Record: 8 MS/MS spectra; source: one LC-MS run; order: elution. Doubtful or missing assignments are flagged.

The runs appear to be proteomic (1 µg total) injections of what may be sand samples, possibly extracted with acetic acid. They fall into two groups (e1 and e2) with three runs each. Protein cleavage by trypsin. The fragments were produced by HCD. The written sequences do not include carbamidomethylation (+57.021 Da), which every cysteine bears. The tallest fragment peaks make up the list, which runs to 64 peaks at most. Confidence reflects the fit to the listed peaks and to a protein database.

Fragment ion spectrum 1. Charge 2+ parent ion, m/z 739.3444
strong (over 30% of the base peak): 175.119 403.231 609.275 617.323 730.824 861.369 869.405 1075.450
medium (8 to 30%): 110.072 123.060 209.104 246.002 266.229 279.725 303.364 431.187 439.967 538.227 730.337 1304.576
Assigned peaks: {"110.072": "immonium H", "175.119": "y1", "209.104": "b2", "403.231": "y3", "431.187": "b7++", "538.227": "b9++", "609.275": "b5", "617.323": "y5", "730.337": "prec-H2O++", "730.824": "prec-NH3++", "861.369": "b7", "869.405": "y7", "1075.450": "b9"}
Candidate sequences:
- AHREDHDVDLDR: fairly confident, 90%

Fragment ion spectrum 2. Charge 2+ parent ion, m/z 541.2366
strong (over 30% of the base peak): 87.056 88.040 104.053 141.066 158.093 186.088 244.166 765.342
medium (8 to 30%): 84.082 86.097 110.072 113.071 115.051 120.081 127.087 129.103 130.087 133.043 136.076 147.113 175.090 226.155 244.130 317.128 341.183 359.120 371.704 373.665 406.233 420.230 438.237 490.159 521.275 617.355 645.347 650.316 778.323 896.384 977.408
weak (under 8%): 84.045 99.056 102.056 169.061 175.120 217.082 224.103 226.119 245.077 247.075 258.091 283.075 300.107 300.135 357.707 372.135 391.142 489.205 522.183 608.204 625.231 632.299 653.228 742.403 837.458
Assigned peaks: {"84.045": "immonium E-H2O", "84.082": "immonium K-NH3", "87.056": "a1", "88.040": "immonium D", "102.056": "immonium E", "104.053": "immonium M", "129.103": "y1-H2O", "130.087": "y1-NH3", "136.076": "immonium Y", "147.113": "y1", "158.093": "a2", "169.061": "b2-NH3", "186.088": "b2", "217.082": "int DE-CO", "226.155": "y2-H2O", "244.166": "y2", "245.077": "int DE", "247.075": "int MD", "317.128": "b3", "359.120": "int DEN", "490.159": "int MDEN", "521.275": "y4", "522.183": "int DENY", "632.299": "y5-H2O", "650.316": "y5", "765.342": "y6", "896.384": "y7"}
Candidate sequences:
- NAMDENYPK: confident, 99%

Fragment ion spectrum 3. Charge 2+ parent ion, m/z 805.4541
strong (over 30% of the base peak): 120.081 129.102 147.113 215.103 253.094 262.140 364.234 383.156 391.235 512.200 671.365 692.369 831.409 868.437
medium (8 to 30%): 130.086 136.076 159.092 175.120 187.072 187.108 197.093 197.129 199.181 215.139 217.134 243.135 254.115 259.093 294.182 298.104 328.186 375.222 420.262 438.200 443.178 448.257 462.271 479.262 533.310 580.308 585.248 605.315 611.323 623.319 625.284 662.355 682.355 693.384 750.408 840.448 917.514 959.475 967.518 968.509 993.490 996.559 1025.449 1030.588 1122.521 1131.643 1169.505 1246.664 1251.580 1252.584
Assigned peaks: {"120.081": "immonium F", "129.102": "y1-H2O", "130.086": "y1-NH3", "147.113": "y1", "199.181": "a2", "294.182": "y2", "328.186": "int VVE", "364.234": "b3", "391.235": "y3", "462.271": "y4", "479.262": "b4", "533.310": "y5", "580.308": "b5", "662.355": "y6", "692.369": "y13++", "693.384": "b6", "750.408": "b7", "917.514": "y9", "1030.588": "y10", "1131.643": "y11", "1246.664": "y12"}
Candidate sequences:
- LLHDTIGVVEAAPFK: confident, 99%

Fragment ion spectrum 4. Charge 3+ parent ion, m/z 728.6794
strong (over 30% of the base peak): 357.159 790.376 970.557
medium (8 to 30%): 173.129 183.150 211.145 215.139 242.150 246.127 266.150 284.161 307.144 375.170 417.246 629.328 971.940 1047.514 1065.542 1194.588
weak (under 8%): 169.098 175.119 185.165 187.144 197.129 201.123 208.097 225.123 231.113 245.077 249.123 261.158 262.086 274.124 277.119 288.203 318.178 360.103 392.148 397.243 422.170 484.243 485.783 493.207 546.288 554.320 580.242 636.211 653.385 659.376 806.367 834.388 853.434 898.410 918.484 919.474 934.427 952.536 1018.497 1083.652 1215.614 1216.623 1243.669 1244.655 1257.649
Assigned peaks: {"225.123": "b2-NH3", "242.150": "b2", "307.144": "y2", "360.103": "int DED", "392.148": "int FED", "422.170": "y3", "484.243": "int PLSAD", "493.207": "y4", "580.242": "y5", "790.376": "y7", "898.410": "y15++", "971.940": "y16++", "1065.542": "y9", "1194.588": "y10"}
Candidate sequences:
- IQFEDEDIEFKPLSADCK: confident, 99%
Further peaks fit a co-eluting peptide: LTCIPTLLEVGNK [z=2] - b2 215.139, y2 261.158, y3 318.178, b3 375.170, y4 417.246, y5 546.288, y6 659.376, y9 970.557, y11 1243.669

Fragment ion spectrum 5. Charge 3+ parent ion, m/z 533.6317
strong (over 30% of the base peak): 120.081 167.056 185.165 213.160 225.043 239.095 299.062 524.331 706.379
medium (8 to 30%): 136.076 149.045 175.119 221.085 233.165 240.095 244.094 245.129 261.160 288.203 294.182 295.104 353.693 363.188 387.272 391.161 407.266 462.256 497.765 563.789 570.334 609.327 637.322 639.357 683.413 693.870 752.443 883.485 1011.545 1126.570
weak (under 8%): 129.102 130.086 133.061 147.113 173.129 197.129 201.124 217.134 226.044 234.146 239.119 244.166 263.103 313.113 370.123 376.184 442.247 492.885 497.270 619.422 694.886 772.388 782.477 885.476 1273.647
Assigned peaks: {"120.081": "immonium F", "175.119": "y1", "185.165": "a2", "213.160": "b2", "233.165": "int LF-CO", "244.094": "int DQ", "261.160": "int LF", "263.103": "int FD", "288.203": "y2", "387.272": "y3", "391.161": "int FDQ", "442.247": "y7++", "497.270": "y8-H2O++", "497.765": "y8-NH3++", "524.331": "y4", "563.789": "y9++", "570.334": "b5-H2O", "637.322": "y10++", "639.357": "y5", "693.870": "y11++", "752.443": "y6", "883.485": "y7", "1011.545": "y8", "1126.570": "y9", "1273.647": "y10"}
Candidate sequences:
- LVLFDQMLDHVLR: confident, 99%

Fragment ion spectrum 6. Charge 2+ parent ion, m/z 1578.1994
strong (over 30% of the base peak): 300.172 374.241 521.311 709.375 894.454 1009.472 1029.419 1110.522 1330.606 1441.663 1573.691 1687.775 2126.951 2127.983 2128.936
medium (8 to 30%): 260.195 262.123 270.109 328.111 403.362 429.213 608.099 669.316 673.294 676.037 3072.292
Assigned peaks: {"260.195": "y2", "270.109": "int GPD", "300.172": "b2", "374.241": "y3", "429.213": "b3", "521.311": "y4", "673.294": "b5", "709.375": "y6", "894.454": "y8", "1009.472": "y9", "1029.419": "b9", "1110.522": "y10", "1330.606": "y12", "1441.663": "y13-NH3", "1573.691": "y14", "2126.951": "y19", "2128.936": "b19-H2O"}
Candidate sequences:
- LWEEDSGPDPDDLLDQGYTDGQGMFNLK: fairly confident, 90%

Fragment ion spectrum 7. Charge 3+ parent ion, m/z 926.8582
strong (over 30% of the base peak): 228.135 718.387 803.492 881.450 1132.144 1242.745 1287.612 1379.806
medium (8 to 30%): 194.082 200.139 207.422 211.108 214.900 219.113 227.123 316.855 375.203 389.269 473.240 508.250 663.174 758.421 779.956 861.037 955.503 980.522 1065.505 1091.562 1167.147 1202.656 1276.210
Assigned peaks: {"200.139": "a2", "211.108": "b2-NH3", "219.113": "int FA", "228.135": "b2", "375.203": "b3", "803.492": "y7", "1167.147": "y22++", "1202.656": "y23++", "1242.745": "y12", "1276.210": "y24++", "1379.806": "y13"}
Candidate sequences:
- VQFAAGDELELLIHPSGVVPVLSFLK: tentative, 60%
- something else: tentative, 40%

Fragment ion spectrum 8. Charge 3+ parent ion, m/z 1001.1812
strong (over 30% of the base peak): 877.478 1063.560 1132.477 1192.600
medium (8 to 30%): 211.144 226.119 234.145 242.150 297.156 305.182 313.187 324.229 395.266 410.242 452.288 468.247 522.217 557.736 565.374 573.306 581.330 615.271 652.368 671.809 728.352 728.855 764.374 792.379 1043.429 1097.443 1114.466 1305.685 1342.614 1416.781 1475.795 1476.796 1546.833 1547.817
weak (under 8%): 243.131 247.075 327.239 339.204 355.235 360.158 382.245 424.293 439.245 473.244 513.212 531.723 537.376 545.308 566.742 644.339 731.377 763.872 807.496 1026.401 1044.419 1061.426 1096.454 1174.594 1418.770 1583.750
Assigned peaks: {"211.144": "int PI", "226.119": "int PQ", "234.145": "y2", "242.150": "int LAG", "297.156": "int PQA", "305.182": "y3", "313.187": "b3", "324.229": "int PIL", "355.235": "int ILAG", "395.266": "int APIL", "410.242": "int PQAL", "439.245": "y8++", "452.288": "int PILAG", "468.247": "y4", "565.374": "int PILAGL", "573.306": "int PQALY", "581.330": "y5", "644.339": "y11-H2O++", "652.368": "y6", "877.478": "y8", "1043.429": "b10-H2O", "1044.419": "b10-NH3", "1063.560": "y9", "1114.466": "b11-H2O", "1132.477": "b11", "1174.594": "y10-H2O", "1192.600": "y10", "1305.685": "y11", "1342.614": "b13", "1418.770": "y12", "1475.795": "y13", "1476.796": "y13 13C", "1546.833": "y14", "1583.750": "b16"}
Candidate sequences:
- QAIDDDSSQTAPILAGLLEWPQALYASK: confident, 98%